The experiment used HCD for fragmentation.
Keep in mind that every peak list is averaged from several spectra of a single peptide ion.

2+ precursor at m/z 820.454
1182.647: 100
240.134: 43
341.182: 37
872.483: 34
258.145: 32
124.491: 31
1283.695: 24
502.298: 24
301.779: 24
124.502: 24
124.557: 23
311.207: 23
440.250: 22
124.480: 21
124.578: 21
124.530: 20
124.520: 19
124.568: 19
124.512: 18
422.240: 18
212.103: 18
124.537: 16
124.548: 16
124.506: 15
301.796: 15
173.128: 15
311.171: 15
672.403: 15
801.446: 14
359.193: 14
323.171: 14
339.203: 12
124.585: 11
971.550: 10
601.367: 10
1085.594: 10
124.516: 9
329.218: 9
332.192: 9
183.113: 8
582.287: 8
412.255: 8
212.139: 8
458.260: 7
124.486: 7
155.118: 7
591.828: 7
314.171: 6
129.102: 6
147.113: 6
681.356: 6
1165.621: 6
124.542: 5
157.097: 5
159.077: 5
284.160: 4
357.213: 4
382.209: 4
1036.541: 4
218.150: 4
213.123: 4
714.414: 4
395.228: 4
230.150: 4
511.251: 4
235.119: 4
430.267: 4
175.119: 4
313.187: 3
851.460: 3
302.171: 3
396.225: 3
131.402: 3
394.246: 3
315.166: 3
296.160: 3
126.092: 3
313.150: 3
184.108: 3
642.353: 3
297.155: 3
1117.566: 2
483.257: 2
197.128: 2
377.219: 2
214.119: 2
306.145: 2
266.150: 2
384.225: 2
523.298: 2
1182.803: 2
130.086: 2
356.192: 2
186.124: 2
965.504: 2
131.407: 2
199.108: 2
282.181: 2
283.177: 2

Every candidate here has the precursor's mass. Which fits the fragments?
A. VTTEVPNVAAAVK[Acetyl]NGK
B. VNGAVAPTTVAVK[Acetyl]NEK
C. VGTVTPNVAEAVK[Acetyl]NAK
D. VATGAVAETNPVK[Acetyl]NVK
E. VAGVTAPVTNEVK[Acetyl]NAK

The answer is VGTVTPNVAEAVK[Acetyl]NAK, option C. Compare the matched b and y ions: 2 for A, 2 for B, 18 for C, 1 for D and 5 for E.

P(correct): 99%
Marked peaks: 126.09: immonium K(ac)-NH3, 129.10: a2, 130.09: y1-NH3, 147.11: y1, 157.10: b2, 218.15: y2, 230.15: a3, 240.13: b3-H2O, 258.15: b3, 284.16: internal TVT-H2O, 302.17: internal TVT, 311.17: internal PNV, 313.15: internal TPN, 315.17: y3-NH3, 329.22: a4, 332.19: y3, 339.20: b4-H2O, 356.19: internal K[Acetyl]NA, 357.21: b4, 359.19: internal GTVT, 382.21: internal PNVA, 384.23: internal VK[Acetyl]N, 430.27: a5, 440.25: b5-H2O, 458.26: b5, 502.30: y4, 511.25: internal PNVAE, 582.29: internal PNVAEA, 591.83: y11(2+), 601.37: y5, 642.35: y12(2+), 672.40: y6, 801.45: y7, 872.48: y8, 971.55: y9, 1085.59: y10, 1165.62: y11-NH3, 1182.65: y11, 1283.70: y12